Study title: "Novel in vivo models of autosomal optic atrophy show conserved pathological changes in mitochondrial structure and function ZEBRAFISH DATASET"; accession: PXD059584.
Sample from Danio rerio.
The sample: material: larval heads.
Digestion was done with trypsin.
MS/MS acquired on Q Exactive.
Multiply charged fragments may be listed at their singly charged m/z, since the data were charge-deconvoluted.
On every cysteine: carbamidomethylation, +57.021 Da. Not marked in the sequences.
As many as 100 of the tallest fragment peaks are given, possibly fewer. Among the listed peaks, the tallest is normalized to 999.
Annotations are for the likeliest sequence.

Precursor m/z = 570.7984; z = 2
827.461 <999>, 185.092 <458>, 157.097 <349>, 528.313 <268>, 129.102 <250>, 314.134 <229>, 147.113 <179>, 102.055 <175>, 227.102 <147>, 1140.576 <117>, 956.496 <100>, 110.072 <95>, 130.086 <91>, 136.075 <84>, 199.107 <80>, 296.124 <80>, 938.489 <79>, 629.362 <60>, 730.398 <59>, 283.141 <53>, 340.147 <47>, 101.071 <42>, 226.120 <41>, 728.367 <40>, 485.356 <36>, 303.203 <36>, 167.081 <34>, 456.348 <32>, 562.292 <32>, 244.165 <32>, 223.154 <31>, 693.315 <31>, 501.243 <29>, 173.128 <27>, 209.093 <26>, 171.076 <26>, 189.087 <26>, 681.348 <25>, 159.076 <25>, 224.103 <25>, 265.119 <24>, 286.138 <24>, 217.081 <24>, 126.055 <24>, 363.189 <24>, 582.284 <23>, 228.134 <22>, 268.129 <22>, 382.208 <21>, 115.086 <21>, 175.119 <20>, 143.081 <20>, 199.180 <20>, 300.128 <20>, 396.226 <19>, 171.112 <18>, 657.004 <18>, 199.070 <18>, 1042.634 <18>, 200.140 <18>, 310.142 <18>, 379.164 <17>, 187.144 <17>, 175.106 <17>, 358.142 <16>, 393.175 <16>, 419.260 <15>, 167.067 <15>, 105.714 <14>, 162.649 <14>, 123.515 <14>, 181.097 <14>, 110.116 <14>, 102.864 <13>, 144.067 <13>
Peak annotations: y8 = 827.461 | b2 = 185.092 | a2 = 157.097 | y5 = 528.313 | y1-18 = 129.102 | b3 = 314.134 | y1 = 147.113 | immonium E = 102.055 | int PE = 227.102 | y9 = 956.496 | y1-17 = 130.086 | int PT = 199.107 | b3-18 = 296.124 | y9-18 = 938.489 | y6 = 629.362 | int PQG = 283.141 | immonium Q = 101.071 | int PQ = 226.120 | y3 = 303.203 | b2-18 = 167.081 | int PE-18 = 209.093 | a3 = 286.138 | int PTTPQG = 582.284 | int PQGV = 382.208 | int PT-28 = 171.112 | b4-18 = 393.175 | int PT-18 = 181.097
Potential peptides:
* SPEPTTPQGVK, probability 99%
Formula: C49H81N13O18 | Monoisotopic mass: 1139.5823 Da | Mass error: -0.0 ppm | Bonds covered: 6 of 10 | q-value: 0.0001 | Protein's organism: Danio rerio